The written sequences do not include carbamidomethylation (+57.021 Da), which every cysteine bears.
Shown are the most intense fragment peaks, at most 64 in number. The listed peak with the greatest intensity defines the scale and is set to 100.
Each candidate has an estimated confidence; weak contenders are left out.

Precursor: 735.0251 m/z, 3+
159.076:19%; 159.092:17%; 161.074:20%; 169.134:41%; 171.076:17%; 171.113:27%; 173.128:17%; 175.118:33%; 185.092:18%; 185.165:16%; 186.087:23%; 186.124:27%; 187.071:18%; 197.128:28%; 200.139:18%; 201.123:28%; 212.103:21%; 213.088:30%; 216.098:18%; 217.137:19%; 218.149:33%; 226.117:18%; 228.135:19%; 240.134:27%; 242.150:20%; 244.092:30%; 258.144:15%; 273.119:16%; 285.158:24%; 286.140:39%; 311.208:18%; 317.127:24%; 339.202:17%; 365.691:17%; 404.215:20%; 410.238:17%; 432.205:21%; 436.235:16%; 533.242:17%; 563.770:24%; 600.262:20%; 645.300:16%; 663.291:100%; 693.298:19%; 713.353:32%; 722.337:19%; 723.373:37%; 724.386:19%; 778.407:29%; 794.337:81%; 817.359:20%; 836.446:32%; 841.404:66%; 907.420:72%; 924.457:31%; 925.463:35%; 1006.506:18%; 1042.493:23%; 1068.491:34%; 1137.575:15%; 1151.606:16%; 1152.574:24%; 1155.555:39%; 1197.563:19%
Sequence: IMHM[Oxidation]ALQIGDAVIMGSDGEAK
Certainty: tentative, 60%
Next best: IM[Oxidation]HMALQIGDAVIMGSDGEAK, tentative, 40%
Same sequence; the site is what is uncertain.
Protein's organism: Cupriavidus metallidurans; Measured neutral mass: 2202.053 Da
Peak identities for the leading candidate:
mz,ion
200.139,y2-H2O
201.123,y2-NH3
217.137,a2
218.149,y2
244.092,internal GDA
286.140,internal IGD
404.215,y4
563.770,b10^2+
600.262,b5
663.291,y7
713.353,b6
794.337,y8
841.404,b7
907.420,y9
1006.506,y10
1197.563,b11

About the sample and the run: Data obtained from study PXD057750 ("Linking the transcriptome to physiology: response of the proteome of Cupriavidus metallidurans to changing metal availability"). Organism of origin: Cupriavidus metallidurans CH34. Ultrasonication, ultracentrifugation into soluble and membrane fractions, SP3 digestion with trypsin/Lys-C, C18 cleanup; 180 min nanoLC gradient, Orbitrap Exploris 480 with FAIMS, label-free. Conditions of this sample: medium: Tris-buffered mineral salt medium with sodium gluconate. The protein sample was treated with trypsin for digestion. Data were collected with HCD fragmentation on Orbitrap Exploris 480.